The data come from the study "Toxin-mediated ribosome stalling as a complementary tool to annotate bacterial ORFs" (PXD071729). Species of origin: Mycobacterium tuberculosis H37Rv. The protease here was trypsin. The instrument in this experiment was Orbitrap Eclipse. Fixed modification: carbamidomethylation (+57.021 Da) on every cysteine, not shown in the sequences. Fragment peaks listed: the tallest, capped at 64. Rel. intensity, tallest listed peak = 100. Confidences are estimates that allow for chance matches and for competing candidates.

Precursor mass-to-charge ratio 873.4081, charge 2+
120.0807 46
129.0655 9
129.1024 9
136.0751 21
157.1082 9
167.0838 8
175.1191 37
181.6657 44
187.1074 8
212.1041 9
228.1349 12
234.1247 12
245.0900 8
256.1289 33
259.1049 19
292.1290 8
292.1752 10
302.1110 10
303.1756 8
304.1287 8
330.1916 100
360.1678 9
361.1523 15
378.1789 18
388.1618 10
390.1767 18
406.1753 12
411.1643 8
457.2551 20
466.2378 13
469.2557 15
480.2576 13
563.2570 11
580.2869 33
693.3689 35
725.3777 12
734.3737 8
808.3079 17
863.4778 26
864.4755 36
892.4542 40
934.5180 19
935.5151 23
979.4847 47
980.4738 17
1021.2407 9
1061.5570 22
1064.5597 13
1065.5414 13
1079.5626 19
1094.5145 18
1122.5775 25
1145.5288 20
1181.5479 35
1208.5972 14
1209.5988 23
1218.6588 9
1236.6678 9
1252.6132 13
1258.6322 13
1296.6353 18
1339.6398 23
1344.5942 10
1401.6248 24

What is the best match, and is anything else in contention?
SSVAGYSDSPSVEAFSR
Probability correct: 90%
Not ruled out: -

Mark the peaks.
120.0807 (imm. F), 136.0751 (imm. Y), 157.1082 (y_1-H2O), 175.1191 (y_1), 228.1349 (VAG internal), 256.1289 (b_3-H2O), 292.1290 (AGY internal), 480.2576 (y_4), 892.4542 (y_8), 979.4847 (y_9), 1094.5145 (y_10), 1181.5479 (y_11), 1401.6248 (y_13)

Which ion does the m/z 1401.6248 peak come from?
Peak at m/z 1401.6248, assigned y_13: the last 13 residues (GYSDSPSVEAFSR), charge 1+.

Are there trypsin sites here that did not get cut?
Missed sites: 0.

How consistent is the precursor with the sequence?
theoretical_mz=873.4025; error=+6.4 ppm.

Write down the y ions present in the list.
y1, y4, y8, y9, y10, y11 and y13.